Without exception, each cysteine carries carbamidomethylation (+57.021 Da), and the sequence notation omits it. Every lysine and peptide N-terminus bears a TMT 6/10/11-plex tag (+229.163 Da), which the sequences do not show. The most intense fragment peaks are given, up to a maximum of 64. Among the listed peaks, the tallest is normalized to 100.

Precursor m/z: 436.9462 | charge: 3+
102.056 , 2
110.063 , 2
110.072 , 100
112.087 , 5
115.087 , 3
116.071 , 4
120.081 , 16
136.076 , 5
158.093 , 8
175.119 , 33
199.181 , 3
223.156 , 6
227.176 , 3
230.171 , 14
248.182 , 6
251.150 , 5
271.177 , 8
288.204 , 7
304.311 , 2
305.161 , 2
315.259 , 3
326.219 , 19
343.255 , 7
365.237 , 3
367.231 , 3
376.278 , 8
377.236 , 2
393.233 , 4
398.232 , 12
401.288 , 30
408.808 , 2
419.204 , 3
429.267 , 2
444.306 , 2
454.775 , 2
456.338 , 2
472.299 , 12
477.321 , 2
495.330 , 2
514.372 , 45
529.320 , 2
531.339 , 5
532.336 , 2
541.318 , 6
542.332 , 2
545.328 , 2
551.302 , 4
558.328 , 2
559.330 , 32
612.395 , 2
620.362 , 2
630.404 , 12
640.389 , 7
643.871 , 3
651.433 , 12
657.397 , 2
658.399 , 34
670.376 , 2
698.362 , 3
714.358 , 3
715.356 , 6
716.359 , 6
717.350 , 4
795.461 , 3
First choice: LESVHIILR
Match confidence: 0.99
Modifications: only the fixed ones | Formula: C57[13C]4H106N15[15N]O15 | Mass error: +3.0 ppm | Intensity explained: 79% | Bond coverage: 8 of 8 | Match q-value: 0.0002 | Species: Rattus norvegicus | Observed mass: 1307.817 Da | Order not shown by the fragments: none
Marked peaks: [(110.072, "immonium H"), (514.372, "y4"), (658.399, "b4"), (175.119, "y1"), (559.330, "b3"), (401.288, "y3"), (326.219, "y5++"), (230.171, "cleaved tag"), (651.433, "y5"), (398.232, "b5++"), (630.404, "a4"), (472.299, "b2"), (158.093, "y1-NH3"), (271.177, "y2-NH3"), (288.204, "y2"), (640.389, "b4-H2O"), (343.255, "b1"), (223.156, "internal HI-CO"), (541.318, "b3-H2O"), (112.087, "immonium R-NH3"), (251.150, "internal HI"), (531.339, "a3"), (227.176, "internal II"), (795.461, "b5"), (315.259, "a1"), (199.181, "internal II-CO"), (454.775, "b6++"), (102.056, "immonium E"), (444.306, "a2"), (477.321, "internal HIIL")]

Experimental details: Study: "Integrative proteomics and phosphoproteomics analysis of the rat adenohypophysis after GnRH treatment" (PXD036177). The material is from Rattus norvegicus. Experimental condition: material: adenohypophysis; multiplexed conditions: negative control and GnRH (gonadorelin) treated. Enzyme: trypsin. Instrument = Q Exactive HF; fragmentation = HCD.